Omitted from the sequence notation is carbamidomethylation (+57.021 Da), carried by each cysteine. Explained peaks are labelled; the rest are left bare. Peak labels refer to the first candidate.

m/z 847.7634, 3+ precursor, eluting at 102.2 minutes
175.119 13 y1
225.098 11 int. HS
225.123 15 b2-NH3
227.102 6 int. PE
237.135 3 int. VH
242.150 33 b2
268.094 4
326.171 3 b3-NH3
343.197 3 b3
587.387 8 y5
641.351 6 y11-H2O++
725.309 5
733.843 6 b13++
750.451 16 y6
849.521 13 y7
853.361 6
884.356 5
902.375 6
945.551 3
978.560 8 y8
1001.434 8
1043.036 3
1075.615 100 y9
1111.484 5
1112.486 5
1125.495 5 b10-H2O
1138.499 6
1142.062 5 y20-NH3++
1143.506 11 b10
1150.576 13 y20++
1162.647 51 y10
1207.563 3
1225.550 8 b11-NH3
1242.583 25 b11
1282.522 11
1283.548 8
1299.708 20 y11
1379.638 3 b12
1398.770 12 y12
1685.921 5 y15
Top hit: IQTDTCHSTVVHSPEVYSVIIR
Reliability: near certain
Formula: C110H177N31O36S
Calculated mass: 2540.2693 Da
Share of listed intensity explained: 84%
Bonds covered: 12 of 21
Species: Mus musculus
Order not fixed by the main ion series: I1-Q2, D4-H7, S8-V10, S18-I21

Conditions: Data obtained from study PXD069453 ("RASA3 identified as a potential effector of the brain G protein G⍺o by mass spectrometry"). The sample analysed here came from Mus musculus. Conditions of this sample: material: whole brain lysate immunoprecipitate; treatment: anti-Gαo IP, GDP; dose: 100 µM nucleotide; extract: gel plug in-gel tryptic digest. The digesting enzyme was trypsin. Mass spectrometer: Q Exactive Plus. Fragmentation method: HCD.